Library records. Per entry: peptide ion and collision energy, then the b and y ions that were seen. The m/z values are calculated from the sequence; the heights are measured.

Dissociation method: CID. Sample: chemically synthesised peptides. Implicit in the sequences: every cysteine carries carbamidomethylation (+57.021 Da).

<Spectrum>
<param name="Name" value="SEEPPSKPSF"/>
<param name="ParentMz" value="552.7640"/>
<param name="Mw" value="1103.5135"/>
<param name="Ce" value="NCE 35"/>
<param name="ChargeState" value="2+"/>
<mass>759.4036 380.2054 346.1245 217.0819 331.6790 350.1711 662.3508 444.7267 755.3570 888.4462 478.2660 939.4418 470.2245 426.7085 443.1772 565.2980 627.2620 166.0863 253.1183 540.2300 509.2480 852.4098 283.1526 378.1821</mass>
<i>100.0 42.2 38.4 25.4 24.5 15.8 15.1 12.5 10.1 10.1 6.5 4.3 3.1 3.0 2.8 2.7 2.3 1.6 1.3 0.9 0.8 0.6 0.2 0.1</i>
<ion>"y7" "y7++" "b3" "b2" "y6++" "y3" "y6" "y8++" "b7" "y8" "y4" "b9" "b9++" "b8++" "b4" "y5" "b6" "y1" "y2" "b5" "y9++" "b8" "y5++" "b7++"</ion>
</Spectrum>

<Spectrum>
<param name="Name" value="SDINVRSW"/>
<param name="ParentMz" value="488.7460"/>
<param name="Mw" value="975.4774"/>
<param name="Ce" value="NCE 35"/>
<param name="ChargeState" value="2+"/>
<mass>661.3416 448.2303 387.7165 547.2987 774.4257 529.2617 685.3628 292.1292 316.1503 772.3948 203.0663 430.1932 205.0972 445.2299 274.1530 889.4526 386.7010 343.1850 331.1745</mass>
<i>100.0 80.0 54.1 42.0 38.8 31.0 28.4 28.1 20.1 17.6 15.5 15.1 11.5 1.9 1.6 1.1 1.0 1.0 0.3</i>
<ion>"y5" "y3" "y6++" "y4" "y6" "b5" "b6" "y2" "b3" "b7" "b2" "b4" "y1" "y7++" "y4++" "y7" "b7++" "b6++" "y5++"</ion>
</Spectrum>

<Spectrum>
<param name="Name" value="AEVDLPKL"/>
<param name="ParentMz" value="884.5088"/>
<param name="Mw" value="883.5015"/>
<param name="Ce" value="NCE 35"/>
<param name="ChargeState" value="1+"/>
<mass>357.2496 684.4291 470.3337 753.4141 585.3607 528.2664 415.1823 260.1969 625.3192 300.1554 813.4716</mass>
<i>100.0 35.1 31.4 16.0 13.7 11.5 7.7 5.5 4.3 3.9 1.0</i>
<ion>"y3" "y6" "y4" "b7" "y5" "b5" "b4" "y2" "b6" "b3" "y7"</ion>
</Spectrum>

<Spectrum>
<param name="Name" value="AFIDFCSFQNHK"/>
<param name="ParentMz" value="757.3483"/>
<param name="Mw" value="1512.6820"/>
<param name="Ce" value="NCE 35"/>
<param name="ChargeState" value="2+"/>
<mass>648.2955 920.4043 1067.4728 1182.4996 591.7535 534.2400 673.3416 1295.5837 447.2238 721.8297 594.2922 1367.5837 398.2146 526.2732 332.1969 988.4233 760.3737 1230.5248 1116.4819 841.3549 219.1128 284.1717 684.2955 460.7058 1442.6521</mass>
<i>100.0 78.7 75.0 69.4 49.7 36.2 25.0 16.9 16.6 15.8 14.5 14.0 12.0 11.5 6.8 6.7 6.6 6.5 6.4 5.8 4.9 4.3 4.0 4.0 0.2</i>
<ion>"y10++" "y7" "y8" "y9" "y9++" "y8++" "y5" "y10" "b4" "y11++" "b5" "b11" "y3" "y4" "b3" "b8" "y6" "b10" "b9" "b7" "b2" "y2" "b11++" "y7++" "y11"</ion>
</Spectrum>

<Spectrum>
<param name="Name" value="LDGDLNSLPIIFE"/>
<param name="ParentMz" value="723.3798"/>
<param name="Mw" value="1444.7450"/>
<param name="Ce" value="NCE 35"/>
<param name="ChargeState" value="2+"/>
<mass>618.3497 828.4098 1151.6306 295.1288 1038.5466 715.3257 1298.6991 408.2129 731.4338 628.2937 818.4658 932.5088 514.2507 925.4625 521.2970 1045.5928 401.1667 1217.6412 1160.6198 286.1397 1332.6682 229.1183</mass>
<i>100.0 72.0 67.2 30.7 18.7 14.9 9.2 8.8 6.0 6.0 5.4 3.4 2.1 0.9 0.8 0.7 0.6 0.3 0.3 0.2 0.1 0.1</i>
<ion>"y5" "b8" "b11" "y2" "b10" "b7" "b12" "y3" "y6" "b6" "y7" "y8" "b5" "b9" "y4" "y9" "b4" "y11" "y10" "b3" "y12" "b2"</ion>
</Spectrum>

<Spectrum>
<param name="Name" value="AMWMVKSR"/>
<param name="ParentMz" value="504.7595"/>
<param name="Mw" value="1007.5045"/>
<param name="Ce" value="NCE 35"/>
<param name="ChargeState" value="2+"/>
<mass>403.7207 806.4341 620.3549 489.3144 390.2459 469.2410 389.1642 262.1510 619.2731 175.1190 520.2047 203.0849 834.4001 310.6811 747.3680 245.1608 374.1877 937.4747</mass>
<i>100.0 42.2 40.3 32.8 23.3 17.9 17.5 11.9 8.1 6.9 6.7 4.5 2.0 1.2 0.9 0.5 0.3 0.2</i>
<ion>"y6++" "y6" "y5" "y4" "y3" "y7++" "b3" "y2" "b5" "y1" "b4" "b2" "b7" "y5++" "b6" "y4++" "b6++" "y7"</ion>
</Spectrum>

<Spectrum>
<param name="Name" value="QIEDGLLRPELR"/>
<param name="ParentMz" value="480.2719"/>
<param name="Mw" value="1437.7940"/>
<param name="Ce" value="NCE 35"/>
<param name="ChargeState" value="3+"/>
<mass>599.3329 534.8116 514.2984 392.2454 288.2030 335.7034 448.7874 463.2587 477.2982 576.3064 257.6528 242.1499 175.1190 655.8750 371.1925 417.2456 656.3250 632.8484 925.5101 209.1264 486.2195 769.4091 1022.5629</mass>
<i>100.0 94.8 55.0 43.8 43.5 39.4 14.8 12.0 9.2 7.7 7.7 4.2 3.3 3.2 3.1 2.0 2.0 1.2 0.5 0.3 0.2 0.2 0.1</i>
<ion>"y10++" "y9++" "y4" "y6++" "y2" "y5++" "y7++" "b8++" "y8++" "b10++" "y4++" "b2" "y1" "y11++" "b3" "y3" "b6" "b11++" "b8" "y3++" "b4" "b7" "b9"</ion>
</Spectrum>

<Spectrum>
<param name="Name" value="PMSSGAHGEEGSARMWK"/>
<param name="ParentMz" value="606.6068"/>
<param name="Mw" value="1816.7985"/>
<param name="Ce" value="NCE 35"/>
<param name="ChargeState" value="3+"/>
<mass>795.3599 860.8801 520.7087 564.2247 751.8439 708.3279 599.7433 836.3538 575.7691 492.1980 644.2986 835.4243 743.3141 418.2158 677.7939 229.1005 668.2820 464.2326 316.1326 679.8171 778.4028 964.4669 547.2584 983.3887 691.3708 482.7371 403.1646 363.1554 620.3337 460.1860 854.3461 1150.5310 310.6705 346.1891 725.3035 1198.4794 1040.4102 1287.5898 1127.4423 1093.5095</mass>
<i>100.0 30.6 14.1 11.1 10.5 9.2 9.0 7.8 7.4 5.7 5.5 4.2 4.1 3.9 3.8 3.7 2.9 2.8 2.7 2.6 2.4 2.1 2.1 2.1 2.0 1.8 1.7 1.6 1.4 1.4 1.4 1.1 1.0 0.9 0.7 0.3 0.3 0.2 0.1 0.1</i>
<ion>"y15++" "y16++" "b11++" "b12++" "y14++" "y13++" "b13++" "b16++" "y10++" "b10++" "y11++" "y7" "b15++" "y7++" "b14++" "b2" "b7" "y3" "b3" "y12++" "y6" "y8" "y9++" "b10" "y5" "y8++" "b4" "b8++" "y4" "b5" "b9" "y10" "y4++" "y5++" "b8" "b13" "b11" "y11" "b12" "y9"</ion>
</Spectrum>